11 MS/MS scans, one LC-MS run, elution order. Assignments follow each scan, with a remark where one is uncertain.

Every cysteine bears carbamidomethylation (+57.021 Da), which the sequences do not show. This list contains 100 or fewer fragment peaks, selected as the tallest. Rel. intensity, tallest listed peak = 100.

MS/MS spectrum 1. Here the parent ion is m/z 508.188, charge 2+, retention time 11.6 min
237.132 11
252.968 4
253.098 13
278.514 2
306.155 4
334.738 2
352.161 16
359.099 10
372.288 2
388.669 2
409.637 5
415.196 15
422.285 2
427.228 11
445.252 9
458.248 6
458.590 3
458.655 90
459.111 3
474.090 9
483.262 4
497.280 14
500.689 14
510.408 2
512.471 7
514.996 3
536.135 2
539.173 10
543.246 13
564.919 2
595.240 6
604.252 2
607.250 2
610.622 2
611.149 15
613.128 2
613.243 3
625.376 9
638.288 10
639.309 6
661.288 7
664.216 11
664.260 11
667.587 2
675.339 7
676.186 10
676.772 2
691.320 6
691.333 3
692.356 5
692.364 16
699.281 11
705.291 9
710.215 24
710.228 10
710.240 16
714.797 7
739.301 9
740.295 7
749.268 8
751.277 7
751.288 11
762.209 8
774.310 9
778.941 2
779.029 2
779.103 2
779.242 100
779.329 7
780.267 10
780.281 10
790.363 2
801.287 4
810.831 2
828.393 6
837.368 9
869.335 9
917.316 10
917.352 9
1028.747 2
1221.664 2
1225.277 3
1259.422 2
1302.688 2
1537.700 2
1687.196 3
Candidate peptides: {"VHDY(+79.97)DMR": "very strong, 98%"}
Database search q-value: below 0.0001
Residues the ladder does not order: Y4-D5, M6-R7
Peak annotations:
- b2, 237.132
- y2, 306.155
- b3, 352.161
- y6^2, 458.655
- int. DY(+79.97)D, 474.090
- int. HDY(+79.97)D, 611.149
- y4, 664.216
- b5, 710.215
- y5-NH3, 762.209
- y5, 779.242

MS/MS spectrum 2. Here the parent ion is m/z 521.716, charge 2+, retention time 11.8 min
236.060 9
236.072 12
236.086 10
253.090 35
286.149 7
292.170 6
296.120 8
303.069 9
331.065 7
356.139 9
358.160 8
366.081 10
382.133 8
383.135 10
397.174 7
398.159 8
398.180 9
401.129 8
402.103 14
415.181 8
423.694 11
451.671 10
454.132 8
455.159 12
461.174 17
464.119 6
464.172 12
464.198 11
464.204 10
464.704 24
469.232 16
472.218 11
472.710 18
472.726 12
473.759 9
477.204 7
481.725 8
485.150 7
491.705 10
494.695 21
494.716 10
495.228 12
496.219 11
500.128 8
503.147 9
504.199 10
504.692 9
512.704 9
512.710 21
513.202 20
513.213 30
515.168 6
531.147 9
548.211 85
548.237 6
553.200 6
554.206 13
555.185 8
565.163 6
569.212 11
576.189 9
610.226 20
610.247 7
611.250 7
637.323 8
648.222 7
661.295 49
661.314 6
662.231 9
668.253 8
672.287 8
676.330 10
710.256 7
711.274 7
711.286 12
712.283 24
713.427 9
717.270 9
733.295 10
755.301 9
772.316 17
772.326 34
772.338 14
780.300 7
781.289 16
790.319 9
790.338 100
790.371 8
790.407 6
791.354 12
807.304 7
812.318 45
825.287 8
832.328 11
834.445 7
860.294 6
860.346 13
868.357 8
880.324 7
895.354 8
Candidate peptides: {"DHEISY(+79.97)AK": "very strong, 99%"}
Residues the ladder does not order: A7-K8
Peak annotations:
- b2, 253.090
- b3, 382.133
- int. SY(+79.97)A, 402.103
- y3, 461.174
- y7^2, 464.204
- prec-H3PO4^2, 472.726
- b4-H2O, 477.204
- b4, 495.228
- prec-H2O^2, 512.710
- prec-NH3^2, 513.202
- y4, 548.211
- y5, 661.295
- y6-H2O, 772.326
- y6, 790.338
- b6, 825.287

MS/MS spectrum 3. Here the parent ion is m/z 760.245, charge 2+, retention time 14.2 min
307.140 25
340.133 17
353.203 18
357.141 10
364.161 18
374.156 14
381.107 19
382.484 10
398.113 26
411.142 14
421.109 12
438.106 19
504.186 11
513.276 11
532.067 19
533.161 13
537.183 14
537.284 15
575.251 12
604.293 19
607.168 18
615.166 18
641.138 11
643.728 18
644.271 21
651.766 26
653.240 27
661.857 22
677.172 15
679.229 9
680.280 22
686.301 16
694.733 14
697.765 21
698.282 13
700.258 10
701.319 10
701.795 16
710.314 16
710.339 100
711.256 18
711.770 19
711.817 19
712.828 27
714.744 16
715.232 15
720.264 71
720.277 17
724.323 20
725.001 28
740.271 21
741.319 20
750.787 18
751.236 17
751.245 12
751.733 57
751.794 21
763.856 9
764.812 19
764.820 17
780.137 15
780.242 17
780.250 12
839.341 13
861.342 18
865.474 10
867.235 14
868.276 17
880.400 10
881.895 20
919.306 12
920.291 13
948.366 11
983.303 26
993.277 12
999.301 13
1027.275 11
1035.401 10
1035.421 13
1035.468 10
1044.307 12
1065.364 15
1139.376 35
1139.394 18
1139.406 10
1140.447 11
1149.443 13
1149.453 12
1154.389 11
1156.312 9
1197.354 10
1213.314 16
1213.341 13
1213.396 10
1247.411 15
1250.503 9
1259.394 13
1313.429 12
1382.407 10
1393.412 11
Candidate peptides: {"HY(+79.97)GVY(+79.97)SCEGCK": "very strong, 99%"}
Residues the ladder does not order: G3-V4, C10-K11
Peak annotations:
- y2, 307.140
- y3, 364.161
- b4, 537.183
- b9^2, 607.168
- y5, 653.240
- prec-H3PO4^2, 711.256
- y6, 740.271
- prec-H2O^2, 751.236
- prec-NH3^2, 751.733
- b6, 867.235
- y7, 983.303
- b7, 1027.275
- y9, 1139.394
- b8, 1156.312
- b9, 1213.341
- y10, 1382.407

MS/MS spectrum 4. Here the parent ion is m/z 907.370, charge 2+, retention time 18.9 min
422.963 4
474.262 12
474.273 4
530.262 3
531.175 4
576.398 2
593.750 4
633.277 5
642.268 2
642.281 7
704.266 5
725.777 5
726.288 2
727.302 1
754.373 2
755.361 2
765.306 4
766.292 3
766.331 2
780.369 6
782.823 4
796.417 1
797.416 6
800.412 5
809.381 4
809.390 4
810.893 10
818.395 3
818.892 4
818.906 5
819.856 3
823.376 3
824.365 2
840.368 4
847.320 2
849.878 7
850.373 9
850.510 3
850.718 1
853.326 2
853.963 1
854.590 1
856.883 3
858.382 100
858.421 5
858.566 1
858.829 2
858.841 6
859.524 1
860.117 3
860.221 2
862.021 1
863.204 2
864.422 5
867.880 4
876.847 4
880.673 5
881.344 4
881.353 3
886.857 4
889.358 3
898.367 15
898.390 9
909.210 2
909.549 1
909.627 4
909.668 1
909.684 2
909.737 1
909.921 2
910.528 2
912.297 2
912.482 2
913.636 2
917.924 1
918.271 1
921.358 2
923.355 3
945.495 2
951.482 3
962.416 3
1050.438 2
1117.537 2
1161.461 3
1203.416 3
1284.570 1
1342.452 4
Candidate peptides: {"SYIS(+79.97)PHSS(+79.97)PSHTPTR": "moderate, 75%", "SYIS(+79.97)PHSSPS(+79.97)HTPTR": "very weak, 10%"}
These differ only in where the modification sits.
Peak annotations, taking the likeliest candidate:
- y4, 474.262
- b5-H3PO4, 530.262
- b4, 531.175
- y10^2, 593.750
- y11-H2O^2, 633.277
- y11^2, 642.281
- y12^2, 725.777
- b6, 765.306
- prec-H3PO4^2, 858.382
- y8-H3PO4, 864.422
- prec-H2O^2, 898.367
- b8-H3PO4, 921.358
- y9-H3PO4, 951.482
- y8, 962.416
- b10, 1203.416

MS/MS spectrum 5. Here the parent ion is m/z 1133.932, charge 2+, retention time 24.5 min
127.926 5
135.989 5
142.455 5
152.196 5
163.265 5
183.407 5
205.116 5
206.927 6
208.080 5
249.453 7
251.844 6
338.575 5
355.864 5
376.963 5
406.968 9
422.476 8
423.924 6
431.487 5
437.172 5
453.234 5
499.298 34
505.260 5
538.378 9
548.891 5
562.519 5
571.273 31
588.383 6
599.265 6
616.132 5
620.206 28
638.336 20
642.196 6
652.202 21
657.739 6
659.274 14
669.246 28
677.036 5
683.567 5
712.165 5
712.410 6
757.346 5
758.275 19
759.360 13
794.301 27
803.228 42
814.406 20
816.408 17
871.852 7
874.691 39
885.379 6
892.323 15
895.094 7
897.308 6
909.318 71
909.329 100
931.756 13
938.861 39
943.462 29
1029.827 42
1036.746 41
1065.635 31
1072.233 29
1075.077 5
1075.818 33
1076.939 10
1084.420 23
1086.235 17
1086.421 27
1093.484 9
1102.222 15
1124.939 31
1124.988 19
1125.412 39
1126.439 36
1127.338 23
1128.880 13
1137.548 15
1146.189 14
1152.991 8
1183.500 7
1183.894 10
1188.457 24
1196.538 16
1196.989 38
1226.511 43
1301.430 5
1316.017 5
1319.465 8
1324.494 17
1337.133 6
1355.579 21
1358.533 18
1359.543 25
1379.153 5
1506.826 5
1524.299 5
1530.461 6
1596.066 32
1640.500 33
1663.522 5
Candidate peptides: {"SSESSCGVDGDY(+79.97)EDAELNPR": "strong, 90%"}
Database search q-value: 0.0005
Residues the ladder does not order: S1-S4, S5-V8, G10-E13, D14-E16, L17-R20
Peak annotations:
- y4, 499.298
- b6-H2O, 620.206
- b8, 794.301
- y7, 814.406
- b9, 909.329
- y16^2, 938.861
- prec-NH3^2, 1125.412
- y11, 1358.533
- y11 isotope, 1359.543

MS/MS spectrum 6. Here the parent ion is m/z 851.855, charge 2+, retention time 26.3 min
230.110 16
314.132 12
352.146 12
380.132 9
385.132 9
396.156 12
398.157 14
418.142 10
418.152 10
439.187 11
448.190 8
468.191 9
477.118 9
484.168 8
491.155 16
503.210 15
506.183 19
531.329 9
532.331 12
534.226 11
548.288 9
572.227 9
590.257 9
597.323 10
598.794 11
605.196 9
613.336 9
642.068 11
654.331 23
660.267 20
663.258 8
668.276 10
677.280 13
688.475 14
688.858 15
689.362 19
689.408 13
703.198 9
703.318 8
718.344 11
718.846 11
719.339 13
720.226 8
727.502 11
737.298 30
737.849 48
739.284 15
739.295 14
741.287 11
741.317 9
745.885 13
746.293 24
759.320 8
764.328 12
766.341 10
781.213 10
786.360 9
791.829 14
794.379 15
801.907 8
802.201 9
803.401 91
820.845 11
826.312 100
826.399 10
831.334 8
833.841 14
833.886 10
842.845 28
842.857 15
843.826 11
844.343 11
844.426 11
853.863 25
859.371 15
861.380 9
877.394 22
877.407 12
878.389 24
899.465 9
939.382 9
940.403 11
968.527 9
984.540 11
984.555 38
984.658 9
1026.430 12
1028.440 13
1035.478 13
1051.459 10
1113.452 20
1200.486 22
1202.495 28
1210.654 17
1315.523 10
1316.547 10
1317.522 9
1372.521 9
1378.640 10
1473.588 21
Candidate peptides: {"TQTGDSSSISSFSY(+79.97)R": "very strong, 99%"}
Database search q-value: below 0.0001
Residues the ladder does not order: T1-Q2, F12-S13, Y14-R15
Peak annotations:
- b2, 230.110
- b3-NH3, 314.132
- y2, 418.152
- b5, 503.210
- b6-H2O, 572.227
- b7, 677.280
- y13^2, 737.298
- y5, 739.284
- b8-H2O, 746.293
- y6, 826.312
- prec-H2O^2, 842.845
- b9-H2O, 859.371
- b9, 877.394
- b9 isotope, 878.389
- y7, 939.382
- y8, 1026.430
- b11, 1051.459
- y9, 1113.452
- y10, 1200.486
- y11, 1315.523
- y12, 1372.521
- y13, 1473.588

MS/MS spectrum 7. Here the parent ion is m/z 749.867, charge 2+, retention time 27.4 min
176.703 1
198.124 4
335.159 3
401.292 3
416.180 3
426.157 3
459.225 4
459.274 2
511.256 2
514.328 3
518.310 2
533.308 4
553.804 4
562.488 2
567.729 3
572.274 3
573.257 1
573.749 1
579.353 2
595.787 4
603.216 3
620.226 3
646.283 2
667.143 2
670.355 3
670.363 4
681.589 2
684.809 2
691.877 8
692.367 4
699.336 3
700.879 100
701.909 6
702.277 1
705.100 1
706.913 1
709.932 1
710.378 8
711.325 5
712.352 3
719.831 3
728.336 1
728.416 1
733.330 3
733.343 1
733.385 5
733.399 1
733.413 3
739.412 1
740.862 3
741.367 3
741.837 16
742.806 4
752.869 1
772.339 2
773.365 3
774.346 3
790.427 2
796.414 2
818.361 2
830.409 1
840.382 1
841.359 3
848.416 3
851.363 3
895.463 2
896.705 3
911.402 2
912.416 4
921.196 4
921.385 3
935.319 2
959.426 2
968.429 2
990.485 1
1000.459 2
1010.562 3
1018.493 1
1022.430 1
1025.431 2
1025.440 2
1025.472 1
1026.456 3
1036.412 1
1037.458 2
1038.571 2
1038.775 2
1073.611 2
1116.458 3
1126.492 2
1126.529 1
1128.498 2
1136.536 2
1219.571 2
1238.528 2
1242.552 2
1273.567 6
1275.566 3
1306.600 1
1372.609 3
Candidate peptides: {"RLLST(+79.97)DAEAVSTR": "weak, 50%", "RLLS(+79.97)TDAEAVSTR": "weak, 50%"}
These differ only in where the modification sits.
Peak annotations, taking the likeliest candidate:
- y5, 533.308
- prec-H3PO4^2, 700.879
- y7, 733.385
- b7-H3PO4, 739.412
- prec-H2O^2, 740.862
- prec-H2O^2 isotope, 741.367
- y8-H2O, 830.409
- y8, 848.416
- y10-H3PO4, 1018.493
- b9, 1037.458
- b10-H3PO4, 1038.571
- y10, 1116.458
- b10, 1136.536
- b12-H2O, 1306.600

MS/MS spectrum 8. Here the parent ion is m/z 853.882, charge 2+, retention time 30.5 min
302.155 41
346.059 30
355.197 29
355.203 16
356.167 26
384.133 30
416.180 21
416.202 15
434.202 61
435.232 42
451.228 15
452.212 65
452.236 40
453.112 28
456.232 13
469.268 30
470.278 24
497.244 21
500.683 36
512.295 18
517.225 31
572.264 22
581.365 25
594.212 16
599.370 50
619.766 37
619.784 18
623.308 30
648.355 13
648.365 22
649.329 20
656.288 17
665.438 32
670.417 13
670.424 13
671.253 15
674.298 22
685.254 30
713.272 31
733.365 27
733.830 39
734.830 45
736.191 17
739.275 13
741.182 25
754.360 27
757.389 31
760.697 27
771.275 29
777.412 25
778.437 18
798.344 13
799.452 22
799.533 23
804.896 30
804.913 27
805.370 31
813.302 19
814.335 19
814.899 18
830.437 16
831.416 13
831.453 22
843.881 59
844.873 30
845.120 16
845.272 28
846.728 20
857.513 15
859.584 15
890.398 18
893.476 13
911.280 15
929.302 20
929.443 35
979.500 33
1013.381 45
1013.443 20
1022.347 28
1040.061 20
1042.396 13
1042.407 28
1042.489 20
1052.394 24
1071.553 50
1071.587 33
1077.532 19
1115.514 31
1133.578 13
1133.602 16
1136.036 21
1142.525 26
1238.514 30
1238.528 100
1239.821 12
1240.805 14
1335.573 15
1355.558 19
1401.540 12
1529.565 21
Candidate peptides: {"GPSLNPVLDY(+79.97)DHGSR": "strong, 90%"}
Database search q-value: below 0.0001
Residues the ladder does not order: G1-L4, P6-V7, Y10-D11, H12-R15
Peak annotations:
- b4, 355.197
- b5-H2O, 451.228
- b5-NH3, 452.212
- y4, 456.232
- y10^2, 619.766
- b8, 778.437
- prec-H3PO4^2, 804.896
- prec-H2O^2, 844.873
- b9, 893.476
- y7, 929.302
- y8, 1042.396
- y10, 1238.514

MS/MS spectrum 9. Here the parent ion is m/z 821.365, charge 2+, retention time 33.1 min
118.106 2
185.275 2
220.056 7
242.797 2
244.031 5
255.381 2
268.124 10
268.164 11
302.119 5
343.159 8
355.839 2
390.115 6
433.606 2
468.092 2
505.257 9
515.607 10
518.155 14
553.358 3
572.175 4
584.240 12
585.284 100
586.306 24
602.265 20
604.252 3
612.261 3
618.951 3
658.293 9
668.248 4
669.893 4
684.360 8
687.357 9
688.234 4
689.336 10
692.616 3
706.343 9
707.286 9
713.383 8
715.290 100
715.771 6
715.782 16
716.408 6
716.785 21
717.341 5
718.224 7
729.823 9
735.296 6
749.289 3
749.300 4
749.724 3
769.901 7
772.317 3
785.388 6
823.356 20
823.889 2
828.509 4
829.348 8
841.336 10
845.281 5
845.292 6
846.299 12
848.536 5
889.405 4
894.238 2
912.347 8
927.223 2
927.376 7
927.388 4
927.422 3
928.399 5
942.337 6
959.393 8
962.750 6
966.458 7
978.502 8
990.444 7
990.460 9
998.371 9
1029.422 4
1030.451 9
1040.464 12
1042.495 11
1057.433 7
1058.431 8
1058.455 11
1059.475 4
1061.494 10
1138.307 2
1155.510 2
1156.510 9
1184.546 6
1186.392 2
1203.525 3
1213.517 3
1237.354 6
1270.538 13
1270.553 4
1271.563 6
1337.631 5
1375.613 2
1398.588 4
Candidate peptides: {"VLCGGDIY(+79.97)VPEDPK": "very strong, 99%"}
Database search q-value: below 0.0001
Residues the ladder does not order: V1-L2, C3-G5, P10-D12, P13-K14
Peak annotations:
- int. GGDI, 343.159
- b6-H2O, 584.240
- y5, 585.284
- b6, 602.265
- y6, 684.360
- y12^2, 715.290
- y7, 927.388
- y7 isotope, 928.399
- y8, 1040.464
- b9, 1057.433
- b9 isotope, 1058.431
- y9, 1155.510
- b12, 1398.588

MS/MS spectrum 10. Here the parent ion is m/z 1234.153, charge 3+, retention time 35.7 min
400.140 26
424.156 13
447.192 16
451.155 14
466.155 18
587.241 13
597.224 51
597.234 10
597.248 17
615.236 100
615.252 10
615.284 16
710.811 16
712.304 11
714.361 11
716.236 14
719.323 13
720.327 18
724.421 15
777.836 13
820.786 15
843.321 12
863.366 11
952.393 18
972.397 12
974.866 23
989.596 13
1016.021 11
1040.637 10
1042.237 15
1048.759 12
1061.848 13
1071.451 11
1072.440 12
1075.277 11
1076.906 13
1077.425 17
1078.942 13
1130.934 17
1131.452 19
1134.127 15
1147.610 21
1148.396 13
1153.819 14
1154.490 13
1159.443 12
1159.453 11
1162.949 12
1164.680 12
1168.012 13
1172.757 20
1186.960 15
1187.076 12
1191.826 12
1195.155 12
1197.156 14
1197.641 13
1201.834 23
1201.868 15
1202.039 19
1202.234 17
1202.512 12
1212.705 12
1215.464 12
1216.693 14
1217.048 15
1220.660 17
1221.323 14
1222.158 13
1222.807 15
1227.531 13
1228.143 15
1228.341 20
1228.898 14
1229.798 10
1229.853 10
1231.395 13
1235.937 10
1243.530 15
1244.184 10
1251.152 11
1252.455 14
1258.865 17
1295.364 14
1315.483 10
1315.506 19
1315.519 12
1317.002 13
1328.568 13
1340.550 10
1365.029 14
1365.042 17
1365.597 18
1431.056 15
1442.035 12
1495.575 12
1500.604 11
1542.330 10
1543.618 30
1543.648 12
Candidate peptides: {"(-17.03)-QGSGSSQPMEVQEGY(+79.97)GFGSGDDPY(+79.97)SSAEPHVSGVK": "weak, 55%"}
Peak annotations:
- b5, 400.140
- a7, 587.241
- b7-H2O, 597.224
- b7, 615.236
- y13-NH3^2, 710.811
- y13^2, 719.323
- b9, 843.321
- b11, 1071.451
- y22^2, 1186.960
- prec-H2O^3, 1228.143
- y24^2, 1315.506
- b13, 1328.568
- y25^2, 1365.042
- y28^2, 1543.618

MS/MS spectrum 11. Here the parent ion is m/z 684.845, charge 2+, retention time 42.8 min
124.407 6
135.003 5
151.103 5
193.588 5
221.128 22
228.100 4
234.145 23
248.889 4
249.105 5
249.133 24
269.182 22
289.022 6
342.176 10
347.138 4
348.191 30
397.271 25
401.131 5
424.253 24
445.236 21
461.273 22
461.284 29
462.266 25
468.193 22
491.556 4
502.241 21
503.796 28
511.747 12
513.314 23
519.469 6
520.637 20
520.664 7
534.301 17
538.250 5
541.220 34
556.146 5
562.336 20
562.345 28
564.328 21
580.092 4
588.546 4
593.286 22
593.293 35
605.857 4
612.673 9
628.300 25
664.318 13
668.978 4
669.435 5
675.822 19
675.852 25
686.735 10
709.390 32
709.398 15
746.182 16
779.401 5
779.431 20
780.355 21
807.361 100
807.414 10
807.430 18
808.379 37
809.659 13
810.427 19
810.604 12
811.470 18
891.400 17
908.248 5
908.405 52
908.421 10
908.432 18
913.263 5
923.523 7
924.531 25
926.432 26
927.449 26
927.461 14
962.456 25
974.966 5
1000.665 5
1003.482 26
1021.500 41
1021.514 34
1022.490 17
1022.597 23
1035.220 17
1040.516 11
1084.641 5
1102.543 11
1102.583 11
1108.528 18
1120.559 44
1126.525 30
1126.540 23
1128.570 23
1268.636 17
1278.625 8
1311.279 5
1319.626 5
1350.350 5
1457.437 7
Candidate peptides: {"TFVLTPELS(+79.97)PGK": "strong, 90%"}
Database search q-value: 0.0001
Residues the ladder does not order: T1-F2, P6-K12
Peak annotations:
- a2, 221.128
- b3, 348.191
- b4, 461.273
- y9-H3PO4^2, 462.266
- y9-H2O^2, 502.241
- y7-H3PO4, 709.390
- y7, 807.361
- y8-H3PO4, 810.427
- y8, 908.405
- y9-H3PO4, 923.523
- y9-H2O, 1003.482
- y9, 1021.500
- y10-H2O, 1102.543
- y10, 1120.559

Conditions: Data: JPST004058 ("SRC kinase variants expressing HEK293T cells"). The sample was obtained from Homo sapiens. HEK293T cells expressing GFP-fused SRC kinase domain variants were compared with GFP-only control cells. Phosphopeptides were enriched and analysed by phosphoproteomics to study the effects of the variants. Experimental condition: strain: HEK293T; material: cell lysate; extract: TiO2 phosphopeptide enrichment. Digest: trypsin.